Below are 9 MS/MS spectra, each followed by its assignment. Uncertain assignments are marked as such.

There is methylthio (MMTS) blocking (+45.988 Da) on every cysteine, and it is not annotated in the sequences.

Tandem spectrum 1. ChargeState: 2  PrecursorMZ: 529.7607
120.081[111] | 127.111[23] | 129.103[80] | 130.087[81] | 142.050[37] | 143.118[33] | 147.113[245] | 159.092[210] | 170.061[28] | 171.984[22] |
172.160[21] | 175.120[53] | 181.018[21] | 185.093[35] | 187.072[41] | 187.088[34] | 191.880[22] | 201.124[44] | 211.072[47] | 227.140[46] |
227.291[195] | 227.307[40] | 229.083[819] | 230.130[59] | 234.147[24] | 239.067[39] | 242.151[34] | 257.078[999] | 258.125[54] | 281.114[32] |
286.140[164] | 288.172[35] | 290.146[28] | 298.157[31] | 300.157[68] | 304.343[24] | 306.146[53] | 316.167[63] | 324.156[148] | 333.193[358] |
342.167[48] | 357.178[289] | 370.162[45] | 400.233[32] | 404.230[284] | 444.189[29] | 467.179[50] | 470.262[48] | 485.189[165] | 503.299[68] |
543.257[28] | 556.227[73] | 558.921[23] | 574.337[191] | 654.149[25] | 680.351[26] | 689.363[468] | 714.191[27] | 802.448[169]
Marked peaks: y1 (147.113) | y2 (333.193) | y3 (404.230) | y4 (503.299) | y5 (574.337) | y6 (689.363) | y7 (802.448) | b1 (142.050) | b2 (257.078) | b3 (370.162) | b4 (485.189) | b5 (556.227) | y1-H2O (129.103) | y1-NH3 (130.087) | y2-NH3 (316.167) | b2-H2O (239.067) | b4-H2O (467.179) | a2 (229.083) | a3 (342.167) | internal-DA (187.072) | internal-AW-CO (230.130) | internal-AVA (242.151) | internal-AW (258.125) | internal-DAV (286.140) | internal-IDA (300.157) | internal-DAVA (357.178) | imm. W (159.092)
Rank 1: [Delta:H(2)C(2)]-DDIDAVAWK
Probability correct: 90%
Mass error: -1.1 ppm; Intensity explained: 79%; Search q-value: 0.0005

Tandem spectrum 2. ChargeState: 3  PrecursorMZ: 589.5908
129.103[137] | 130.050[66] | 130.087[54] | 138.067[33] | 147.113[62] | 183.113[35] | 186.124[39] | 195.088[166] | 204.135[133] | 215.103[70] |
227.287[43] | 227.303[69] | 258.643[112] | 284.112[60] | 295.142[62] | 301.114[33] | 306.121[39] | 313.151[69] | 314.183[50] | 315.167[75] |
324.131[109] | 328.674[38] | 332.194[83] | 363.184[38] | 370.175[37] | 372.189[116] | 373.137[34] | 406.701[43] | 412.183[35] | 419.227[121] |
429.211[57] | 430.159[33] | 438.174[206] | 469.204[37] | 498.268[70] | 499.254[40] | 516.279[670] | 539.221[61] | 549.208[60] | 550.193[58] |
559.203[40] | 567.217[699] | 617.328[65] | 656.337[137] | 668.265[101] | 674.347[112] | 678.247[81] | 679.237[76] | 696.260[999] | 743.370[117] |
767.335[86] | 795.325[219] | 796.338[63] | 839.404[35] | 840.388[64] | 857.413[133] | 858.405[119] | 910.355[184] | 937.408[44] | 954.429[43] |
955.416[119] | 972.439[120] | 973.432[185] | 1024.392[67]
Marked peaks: none made
Rank 1: no reliable match

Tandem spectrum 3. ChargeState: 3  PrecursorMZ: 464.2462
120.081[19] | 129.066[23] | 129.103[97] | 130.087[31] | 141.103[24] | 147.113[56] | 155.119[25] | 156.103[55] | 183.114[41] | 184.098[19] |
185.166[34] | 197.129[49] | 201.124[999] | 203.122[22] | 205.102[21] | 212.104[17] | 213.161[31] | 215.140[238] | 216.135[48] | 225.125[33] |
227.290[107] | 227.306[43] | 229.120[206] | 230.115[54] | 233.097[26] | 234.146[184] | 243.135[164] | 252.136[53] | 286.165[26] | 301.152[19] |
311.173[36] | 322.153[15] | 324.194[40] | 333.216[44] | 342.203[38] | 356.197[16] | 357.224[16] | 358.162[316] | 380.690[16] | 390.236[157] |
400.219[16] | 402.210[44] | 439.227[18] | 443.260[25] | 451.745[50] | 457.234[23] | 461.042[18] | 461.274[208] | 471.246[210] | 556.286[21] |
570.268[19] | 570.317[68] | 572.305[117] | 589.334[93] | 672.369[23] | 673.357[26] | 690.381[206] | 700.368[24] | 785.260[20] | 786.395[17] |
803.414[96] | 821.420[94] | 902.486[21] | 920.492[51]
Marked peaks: none made
Rank 1: none found

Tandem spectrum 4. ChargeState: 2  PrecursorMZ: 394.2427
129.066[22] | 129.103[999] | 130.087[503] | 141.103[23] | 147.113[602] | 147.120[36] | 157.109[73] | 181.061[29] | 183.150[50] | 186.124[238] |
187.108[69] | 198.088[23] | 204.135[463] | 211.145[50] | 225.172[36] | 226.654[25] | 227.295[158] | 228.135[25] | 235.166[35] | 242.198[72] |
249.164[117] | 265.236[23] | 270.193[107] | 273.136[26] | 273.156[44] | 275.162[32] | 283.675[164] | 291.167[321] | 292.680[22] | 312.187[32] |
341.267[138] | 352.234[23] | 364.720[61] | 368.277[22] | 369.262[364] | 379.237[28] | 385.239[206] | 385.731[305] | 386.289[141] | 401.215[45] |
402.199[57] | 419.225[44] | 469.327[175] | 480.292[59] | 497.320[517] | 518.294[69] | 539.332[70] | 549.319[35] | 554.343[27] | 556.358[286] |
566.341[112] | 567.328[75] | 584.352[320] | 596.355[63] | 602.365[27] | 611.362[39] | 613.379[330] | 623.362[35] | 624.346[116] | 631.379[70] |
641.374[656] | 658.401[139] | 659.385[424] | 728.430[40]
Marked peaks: y1 (147.113) | y2 (204.135) | y3 (291.167) | y4 (419.225) | y5 (518.294) | y6 (631.379) | b2 (270.193) | b3 (369.262) | b4 (497.320) | b4²⁺ (249.164) | b5 (584.352) | b5²⁺ (292.680) | b6 (641.374) | y1-H2O (129.103) | y1-NH3 (130.087) | y2-H2O (186.124) | y2-NH3 (187.108) | y3-H2O (273.156) | y4-H2O (401.215) | y4-NH3 (402.199) | b3-NH3 (352.234) | b4-NH3 (480.292) | b5-H2O (566.341) | b5-NH3 (567.328) | b5-H2O²⁺ (283.675) | b6-H2O (623.362) | b6-NH3 (624.346) | b6-H2O²⁺ (312.187) | a2 (242.198) | a3 (341.267) | a4 (469.327) | a5 (556.358) | a6 (613.379) | precursor-H2O²⁺ (385.239) | precursor-NH3²⁺ (385.731) | internal-VQ (228.135)
Rank 1: RIVQSGK
Probability correct: 99%
Mass error: -0.4 ppm; Intensity explained: 82%; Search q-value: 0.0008

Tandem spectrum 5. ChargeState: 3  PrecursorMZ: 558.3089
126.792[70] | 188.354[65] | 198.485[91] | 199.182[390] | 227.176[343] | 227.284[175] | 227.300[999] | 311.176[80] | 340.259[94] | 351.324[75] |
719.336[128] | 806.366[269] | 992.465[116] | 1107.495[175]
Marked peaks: y7 (719.336) | y8 (806.366) | y10 (992.465) | y11 (1107.495) | b2 (227.176) | b3 (340.259) | a2 (199.182)
Rank 1: LLLLLDSVSGT[Dehydrated]SETSR
Probability correct: 10%
Alternatives: LLLLLDSVSGTSET[Dehydrated]SR (confidence 10%); LLLLLDSVSGTSETS[Dehydrated]R (confidence 5%); LLLLLDSVSGTS[Dehydrated]ETSR (confidence 5%)
These differ only in where the modification sits.

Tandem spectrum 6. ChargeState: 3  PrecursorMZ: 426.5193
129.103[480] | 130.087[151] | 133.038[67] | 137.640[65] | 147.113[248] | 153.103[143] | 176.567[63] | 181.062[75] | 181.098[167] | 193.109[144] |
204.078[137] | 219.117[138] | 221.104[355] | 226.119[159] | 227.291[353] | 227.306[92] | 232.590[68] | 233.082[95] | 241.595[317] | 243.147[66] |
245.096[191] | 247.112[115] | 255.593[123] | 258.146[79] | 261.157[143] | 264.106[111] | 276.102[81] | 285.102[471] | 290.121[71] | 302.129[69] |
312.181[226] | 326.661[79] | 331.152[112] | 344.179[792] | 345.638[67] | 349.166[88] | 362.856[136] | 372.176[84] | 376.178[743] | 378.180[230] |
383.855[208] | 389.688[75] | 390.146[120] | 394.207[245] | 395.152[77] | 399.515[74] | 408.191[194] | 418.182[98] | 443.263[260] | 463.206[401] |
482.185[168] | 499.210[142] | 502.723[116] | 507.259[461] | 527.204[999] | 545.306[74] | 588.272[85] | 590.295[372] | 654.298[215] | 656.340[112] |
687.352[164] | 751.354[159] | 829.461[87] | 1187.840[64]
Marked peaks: y1 (147.113) | y2 (261.157) | y5 (654.298) | y6 (751.354) | y6²⁺ (376.178) | b2 (285.102) | b4 (527.204) | b4²⁺ (264.106) | y1-H2O (129.103) | y1-NH3 (130.087) | y2-H2O (243.147) | b2-CH4SO (221.104) | b3-CH4SO (349.166) | b3-H2O (395.152) | b4-CH4SO (463.206) | b4-NH3²⁺ (255.593) | a4 (499.210) | internal-M[Oxidation]QN (390.146)
Rank 1: HM[Oxidation]QNPMVM[Dioxidation]NK
Probability correct: 40%
Alternatives: HM[Oxidation]QNPM[Dioxidation]VMNK (confidence 35%); H[Oxidation]MQNPM[Dioxidation]VMNK (confidence 15%)
These differ only in where the modification sits.

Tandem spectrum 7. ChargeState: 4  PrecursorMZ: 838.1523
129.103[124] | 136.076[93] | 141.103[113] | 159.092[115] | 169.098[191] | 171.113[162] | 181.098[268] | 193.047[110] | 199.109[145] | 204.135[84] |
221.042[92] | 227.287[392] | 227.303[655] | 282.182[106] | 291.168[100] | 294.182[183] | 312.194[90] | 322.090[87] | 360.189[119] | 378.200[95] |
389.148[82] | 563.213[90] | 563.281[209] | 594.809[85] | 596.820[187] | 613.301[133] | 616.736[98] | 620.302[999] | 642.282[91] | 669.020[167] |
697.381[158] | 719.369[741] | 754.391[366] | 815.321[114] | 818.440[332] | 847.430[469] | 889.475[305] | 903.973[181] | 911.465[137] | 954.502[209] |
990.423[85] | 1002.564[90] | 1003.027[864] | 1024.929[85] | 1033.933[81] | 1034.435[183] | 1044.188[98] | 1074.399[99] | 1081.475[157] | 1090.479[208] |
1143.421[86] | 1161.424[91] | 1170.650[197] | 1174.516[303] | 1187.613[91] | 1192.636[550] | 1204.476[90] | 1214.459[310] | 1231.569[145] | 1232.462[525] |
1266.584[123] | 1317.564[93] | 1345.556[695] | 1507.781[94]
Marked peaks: y2 (204.135) | y3 (291.168) | y4 (378.200) | y6 (563.281) | y7 (620.302) | y8 (719.369) | y8²⁺ (360.189) | y9 (818.440) | y10 (889.475) | y11 (1002.564) | y13 (1170.650) | y16 (1507.781) | y16²⁺ (754.391) | y17²⁺ (847.430) | y18²⁺ (903.973) | y19²⁺ (954.502) | y20²⁺ (1003.027) | b2 (221.042) | b3 (322.090) | b8 (815.321) | b11 (1074.399) | b12 (1161.424) | b13 (1232.462) | b13²⁺ (616.736) | b14 (1345.556) | b19²⁺ (990.423) | b20²⁺ (1033.933) | b21²⁺ (1090.479) | b23²⁺ (1174.516) | b25²⁺ (1266.584) | y1-H2O (129.103) | b12-H2O (1143.421) | b13-H2O (1214.459) | b20-H2O²⁺ (1024.929) | b21-H2O²⁺ (1081.475) | a2 (193.047) | a13 (1204.476) | a14 (1317.564) | internal-PA-CO (141.103) | internal-PA (169.098) | internal-LG (171.113) | internal-PT-H2O (181.098) | internal-PT (199.109) | internal-ALP (282.182) | internal-LPT-H2O (294.182) | internal-LPT (312.194) | imm. W (159.092) | b20²⁺+i (1034.435)
Rank 1: ACTALGDHGDSSALPTLWDSLPAIAVVGGQSSGK + a sodium ion in place of a proton (+21.982 Da) (site open)
Probability correct: 90%

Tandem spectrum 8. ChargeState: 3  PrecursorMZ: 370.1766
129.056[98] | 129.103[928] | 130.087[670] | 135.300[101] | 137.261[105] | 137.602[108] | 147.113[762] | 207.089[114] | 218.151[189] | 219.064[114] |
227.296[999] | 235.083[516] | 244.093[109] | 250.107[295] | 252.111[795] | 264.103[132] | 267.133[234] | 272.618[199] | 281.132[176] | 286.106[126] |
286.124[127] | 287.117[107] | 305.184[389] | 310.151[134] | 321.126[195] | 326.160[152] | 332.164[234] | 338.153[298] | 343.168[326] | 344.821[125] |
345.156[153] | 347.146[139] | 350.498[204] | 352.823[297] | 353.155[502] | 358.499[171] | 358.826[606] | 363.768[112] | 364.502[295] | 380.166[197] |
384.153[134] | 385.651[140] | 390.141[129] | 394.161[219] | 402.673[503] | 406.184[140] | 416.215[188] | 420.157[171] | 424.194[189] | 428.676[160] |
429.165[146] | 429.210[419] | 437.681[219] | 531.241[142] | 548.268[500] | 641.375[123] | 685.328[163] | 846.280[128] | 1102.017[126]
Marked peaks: y1 (147.113) | y2 (218.151) | y3 (305.184) | y5 (548.268) | y6 (685.328) | y6²⁺ (343.168) | y8²⁺ (429.210) | y9³⁺ (332.164) | b2 (252.111) | b3 (353.155) | b4 (424.194) | b5²⁺ (281.132) | b6²⁺ (338.153) | b7²⁺ (402.673) | y1-H2O (129.103) | y1-NH3 (130.087) | y4-H2O (416.215) | y5-NH3 (531.241) | b2-NH3 (235.083) | b4-H2O (406.184) | b5-NH3²⁺ (272.618) | b7-NH3²⁺ (394.161) | b8-NH3²⁺ (437.681) | precursor-NH3³⁺ (364.502) | internal-NQ[Deamidated] (244.093) | internal-HTA (310.151)
Rank 1: NHTAHNQ[Deamidated]SAK
Probability correct: 90%
Alternatives: NHTAHN[Deamidated]QSAK (confidence 10%)
These differ only in where the modification sits.
Mass error: +2.0 ppm; Intensity explained: 59%; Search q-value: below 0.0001

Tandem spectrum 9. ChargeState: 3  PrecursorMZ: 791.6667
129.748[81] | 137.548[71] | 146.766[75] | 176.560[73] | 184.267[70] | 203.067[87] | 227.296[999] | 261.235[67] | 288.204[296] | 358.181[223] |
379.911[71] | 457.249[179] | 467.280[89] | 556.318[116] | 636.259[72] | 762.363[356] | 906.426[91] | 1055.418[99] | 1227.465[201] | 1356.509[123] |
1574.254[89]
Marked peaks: y2 (288.204) | y6 (762.363) | y8 (906.426) | y9 (1055.418) | y11 (1227.465) | y12 (1356.509) | b2 (203.067) | internal-PLM[Oxidation] (358.181) | internal-PLM[Oxidation]V (457.249) | internal-PLM[Oxidation]VV (556.318)
Rank 1: DSTSAPLM[Oxidation]VVEN[Deamidated]GCGSPCIDLR
Probability correct: 90%
Mass error: -1.8 ppm; Intensity explained: 50%

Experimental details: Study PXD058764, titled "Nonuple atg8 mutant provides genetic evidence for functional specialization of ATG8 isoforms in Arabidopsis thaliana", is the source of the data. In terms of species, the sample is from Arabidopsis thaliana. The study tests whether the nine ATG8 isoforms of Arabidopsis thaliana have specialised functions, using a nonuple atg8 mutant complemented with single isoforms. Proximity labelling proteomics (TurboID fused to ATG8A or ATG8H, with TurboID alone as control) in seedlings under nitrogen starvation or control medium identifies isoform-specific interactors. Sample details: strain: Col-0; material: seedlings, 7-day-old; extract: streptavidin pull-down of biotinylated proteins, on-bead trypsin digest. Digestion of the proteins employed trypsin. Mass spectrometer Orbitrap Exploris 480, fragmentation HCD.